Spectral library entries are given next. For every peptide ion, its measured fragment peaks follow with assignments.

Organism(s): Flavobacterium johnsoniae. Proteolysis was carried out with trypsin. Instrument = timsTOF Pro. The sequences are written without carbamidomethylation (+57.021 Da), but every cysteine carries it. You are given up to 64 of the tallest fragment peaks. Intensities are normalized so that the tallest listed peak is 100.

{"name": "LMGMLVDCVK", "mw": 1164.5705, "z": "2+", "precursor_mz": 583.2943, "mzs": [1165.638,1150.578,1147.623,1105.606,1061.668,1054.486,1052.497,1003.487,969.418,923.452,921.456,913.526,879.472,866.417,864.429,850.431,826.507,792.443,776.349,766.392,759.354,755.389,733.393,730.902,729.370,679.360,676.297,665.270,662.302,648.282,646.369,645.375,620.307,603.269,590.302,565.802,561.254,533.276,531.749,526.760,521.244,520.279,518.266,474.258,471.142,460.237,443.191,433.272,433.196,424.236,417.182,415.236,406.213,383.195,375.136,358.195,357.198,328.188,320.109,302.156,257.132,245.128,235.135,232.114], "intensities": [22,4,3,1,2,1,30,4,3,10,100,1,5,2,14,3,1,4,3,1,3,2,38,1,2,1,3,1,3,4,6,4,24,3,2,2,2,3,4,2,25,3,3,3,1,3,1,6,3,2,2,2,9,2,2,1,5,2,3,10,1,4,1,1], "ion": ["","","","","","","y(9)","","","","y(8)","","","","y(7)","","","","","","","","y(6)","","","","","","","","","","y(5)","y(5)-NH3","","","","","","y(9)²⁺","y(4)","","","","","","","","b(4)","","","","y(3)","","VDC internal","y(6)-H2O²⁺","","LVD internal","MGM internal","b(3)","","b(2)","",""]}
Match confidence: confident, 99%

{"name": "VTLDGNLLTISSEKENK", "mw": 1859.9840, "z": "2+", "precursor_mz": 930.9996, "mzs": [1860.993,1843.965,1762.929,1660.851,1432.772,1261.706,1148.622,1035.525,934.488,921.988,821.402,804.395,734.356,713.382,696.360,583.269], "intensities": [100,8,1,2,2,1,4,4,2,2,3,1,1,2,1,1], "ion": ["p","","","y(15)","y(13)","y(11)","y(10)","y(9)","y(8)","p-H2O²⁺","y(7)","","y(6)","b(7)","b(7)-NH3","b(6)-NH3"]}
Match confidence: confident, 99%

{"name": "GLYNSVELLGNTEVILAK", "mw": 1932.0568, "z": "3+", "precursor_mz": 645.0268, "mzs": [1299.760,1233.612,1216.640,1057.622,1040.565,1029.541,944.539,927.515,926.532,909.435,887.519,876.448,870.496,869.506,861.430,859.425,858.439,823.382,815.398,811.377,803.384,773.477,763.367,746.337,745.345,728.303,727.393,713.385,710.313,701.358,696.347,689.337,685.353,672.428,657.363,643.312,642.372,634.323,633.368,614.316,610.320,606.313,603.310,597.288,593.261,586.346,543.387,542.318,538.266,535.261,530.324,517.240,502.188,482.267,468.246,464.233,447.169,444.318,429.229,427.256,334.177,301.153,289.150,278.111], "intensities": [10,14,7,32,8,6,100,34,15,6,30,25,7,9,9,13,5,6,5,6,10,23,30,26,8,5,13,7,5,6,13,6,7,34,7,8,5,13,6,13,9,6,6,17,12,8,44,8,7,14,5,5,5,6,6,5,5,23,9,5,7,8,5,16], "ion": ["y(12)","","","y(10)","","b(10)-NH3","y(9)","y(9)-NH3","y(9)-H2O","","y(8)","b(8)","y(8)-NH3","y(8)-H2O","","b(8)-NH3","b(8)-H2O","","","","","y(7)","b(7)","b(7)-NH3","b(7)-H2O","","","","","","","","","y(6)","","","","b(6)","","","","","","","","","y(5)","","","b(5)","","b(5)-H2O","","","","","","y(4)","","","b(3)","NSV internal","",""]}
Match confidence: confident, 99%